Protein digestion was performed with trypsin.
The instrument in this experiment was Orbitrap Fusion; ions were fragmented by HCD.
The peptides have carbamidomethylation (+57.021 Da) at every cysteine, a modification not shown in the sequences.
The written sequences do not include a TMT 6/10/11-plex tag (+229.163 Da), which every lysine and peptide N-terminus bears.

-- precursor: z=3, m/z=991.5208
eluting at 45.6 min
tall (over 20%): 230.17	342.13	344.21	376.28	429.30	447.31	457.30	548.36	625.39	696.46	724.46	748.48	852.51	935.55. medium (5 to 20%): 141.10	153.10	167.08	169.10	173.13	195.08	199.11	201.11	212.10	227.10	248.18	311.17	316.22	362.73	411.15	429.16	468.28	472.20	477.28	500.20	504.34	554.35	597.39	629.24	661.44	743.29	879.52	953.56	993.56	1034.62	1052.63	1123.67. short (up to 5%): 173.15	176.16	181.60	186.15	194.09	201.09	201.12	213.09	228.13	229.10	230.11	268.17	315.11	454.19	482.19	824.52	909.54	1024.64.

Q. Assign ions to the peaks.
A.
376.28 y1
447.31 y2
548.36 y3
661.44 y4
748.48 y5
879.52 y6
993.56 y7
344.21 b1
457.30 b2
554.35 b3
625.39 b4
724.46 b5
852.51 b6
953.56 b7
1052.63 b8
1123.67 b9
935.55 b7-H2O
1034.62 b8-H2O
316.22 a1
429.30 a2
597.39 a4
696.46 a5
824.52 a6
1024.64 a8
141.10 internal PA-CO
169.10 internal PA
173.13 internal TV-CO
199.11 internal PE-CO
201.09 internal AE
201.11 internal PM-CO
201.12 internal TV
212.10 internal QT-H2O
227.10 internal PE
228.13 internal VQ
229.10 internal PM
230.11 internal QT
268.17 internal PAV
342.13 internal PED
429.16 internal PEDS
500.20 internal PEDSA
629.24 internal PEDSAE
230.17 tag ion

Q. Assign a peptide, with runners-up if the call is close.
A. NLPAVQTVAPMPEDSAENMSITAK
Certainty: high, 99%

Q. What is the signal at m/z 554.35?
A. m/z 554.35, ion b3, the first 3 residues (NLP), charge 1+.

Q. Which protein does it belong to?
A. Neurobeachin (Nbea, A0A8I6AP41), residues 1853 to 1876.

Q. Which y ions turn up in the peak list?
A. y1, y2, y3, y4, y5, y6 and y7.

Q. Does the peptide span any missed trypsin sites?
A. Zero.